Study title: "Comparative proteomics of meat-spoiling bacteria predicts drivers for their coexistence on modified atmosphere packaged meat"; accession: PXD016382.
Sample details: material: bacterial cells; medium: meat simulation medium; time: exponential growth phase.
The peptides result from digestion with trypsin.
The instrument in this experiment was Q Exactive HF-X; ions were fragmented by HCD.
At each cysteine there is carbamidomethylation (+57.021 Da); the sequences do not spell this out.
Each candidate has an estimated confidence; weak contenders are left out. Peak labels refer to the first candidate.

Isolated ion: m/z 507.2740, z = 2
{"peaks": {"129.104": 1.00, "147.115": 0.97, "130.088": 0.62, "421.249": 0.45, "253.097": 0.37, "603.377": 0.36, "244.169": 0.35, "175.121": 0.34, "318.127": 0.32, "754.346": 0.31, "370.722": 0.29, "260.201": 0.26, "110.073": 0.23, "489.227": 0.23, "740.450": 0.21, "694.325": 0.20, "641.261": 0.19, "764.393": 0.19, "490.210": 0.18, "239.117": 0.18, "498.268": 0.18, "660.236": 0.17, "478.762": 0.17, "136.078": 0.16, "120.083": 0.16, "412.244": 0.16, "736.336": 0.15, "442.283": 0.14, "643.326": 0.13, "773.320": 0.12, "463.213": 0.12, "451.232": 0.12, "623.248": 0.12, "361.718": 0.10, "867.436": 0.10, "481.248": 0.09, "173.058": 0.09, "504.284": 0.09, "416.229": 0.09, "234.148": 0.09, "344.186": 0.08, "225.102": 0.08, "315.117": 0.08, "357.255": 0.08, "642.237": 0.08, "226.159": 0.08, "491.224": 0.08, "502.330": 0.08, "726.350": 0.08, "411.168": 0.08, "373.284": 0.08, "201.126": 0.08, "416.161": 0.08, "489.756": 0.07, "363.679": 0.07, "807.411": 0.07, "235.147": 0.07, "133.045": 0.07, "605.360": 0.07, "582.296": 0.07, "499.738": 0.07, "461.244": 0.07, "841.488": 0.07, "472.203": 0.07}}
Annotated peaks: 147.115 y1, 260.201 y2, 373.284 y3, 502.330 y4, 603.377 y5, 370.722 y6^2, 841.488 y7, 421.249 y7^2, 478.762 y8^2, 173.058 b2, 411.168 b4, 641.261 b6, 754.346 b7, 867.436 b8, 129.104 y1-18, 130.088 y1-17, 361.718 y6-18^2, 412.244 y7-18^2, 623.248 b6-18, 736.336 b7-18, 726.350 a7, 498.268 p-18^2, 239.117 TH internal, 344.186 TEI internal, 481.248 HTEI internal, 110.073 immonium H
What it could be:
1) GN[+0.9840]THTEILK	99%
Mods: deamidation on N2
Formula: C43H72N12O16
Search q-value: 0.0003
Organism: Bos taurus